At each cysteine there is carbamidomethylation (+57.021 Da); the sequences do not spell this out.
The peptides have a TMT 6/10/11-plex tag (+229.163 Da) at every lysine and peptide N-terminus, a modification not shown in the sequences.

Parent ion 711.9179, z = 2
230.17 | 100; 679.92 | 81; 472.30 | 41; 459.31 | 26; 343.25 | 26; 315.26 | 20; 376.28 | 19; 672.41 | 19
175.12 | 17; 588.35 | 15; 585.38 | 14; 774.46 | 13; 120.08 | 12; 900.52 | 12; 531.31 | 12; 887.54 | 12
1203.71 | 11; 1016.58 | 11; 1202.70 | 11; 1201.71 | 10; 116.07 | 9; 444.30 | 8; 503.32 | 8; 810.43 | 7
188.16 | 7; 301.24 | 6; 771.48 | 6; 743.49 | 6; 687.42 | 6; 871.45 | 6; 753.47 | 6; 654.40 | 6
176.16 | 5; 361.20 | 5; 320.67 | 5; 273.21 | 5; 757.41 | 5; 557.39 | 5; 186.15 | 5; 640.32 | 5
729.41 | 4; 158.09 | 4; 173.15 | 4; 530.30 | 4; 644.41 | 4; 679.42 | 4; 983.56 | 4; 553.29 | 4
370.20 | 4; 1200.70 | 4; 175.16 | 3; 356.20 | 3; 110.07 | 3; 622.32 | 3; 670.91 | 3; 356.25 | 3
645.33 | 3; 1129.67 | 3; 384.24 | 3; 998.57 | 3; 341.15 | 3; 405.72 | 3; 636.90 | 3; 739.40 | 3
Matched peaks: 230.17 = cleaved tag | 315.26 = a_1 | 343.25 = b_1 | 376.28 = y_1 | 444.30 = a_2 | 459.31 = y_2-CH4SO | 472.30 = b_2 | 557.39 = a_3 | 585.38 = b_3 | 588.35 = y_3-CH4SO | 644.41 = a_4 | 654.40 = b_4-H2O | 672.41 = b_4 | 679.92 = precursor-CH4SO++ | 687.42 = y_4-CH4SO | 743.49 = a_5 | 753.47 = b_5-H2O | 771.48 = b_5 | 774.46 = y_5-CH4SO | 887.54 = y_6-CH4SO | 900.52 = b_6 | 983.56 = b_7-CH4SO | 1016.58 = y_7-CH4SO
Call: IELSVEM[Oxidation]K
How sure: confident, 99%
Lower-ranked matches: nothing close
Modified residues: oxidation on M7; Calculated monoisotopic mass: 1421.8205 Da; Bond coverage: 7 of 7; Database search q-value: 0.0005; Protein's organism: Mus musculus; Measured neutral mass: 1421.821 Da; Residues whose order the peaks leave open: none

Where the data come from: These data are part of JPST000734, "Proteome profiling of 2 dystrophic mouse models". Derived from Mus musculus. Proteome profiling of tibialis anterior muscle from wild-type C57BL/6 mice and two dystrophin-deficient Duchenne muscular dystrophy models (mdx and mdx52) at three ages, with three mice per group. Each age was analysed as one TMT10 set containing all three genotypes, then fractionated by peptide isoelectric focusing. Recorded for this sample: strain: C57BL/6 background; material: tibialis anterior muscle; health: mixed: healthy and Duchenne muscular dystrophy models; multiplexed genotypes: wild type, mdx, mdx52 (3 mice each); fraction: IEF fraction 52. enzyme=trypsin. Spectra from Q Exactive, fragmentation method HCD.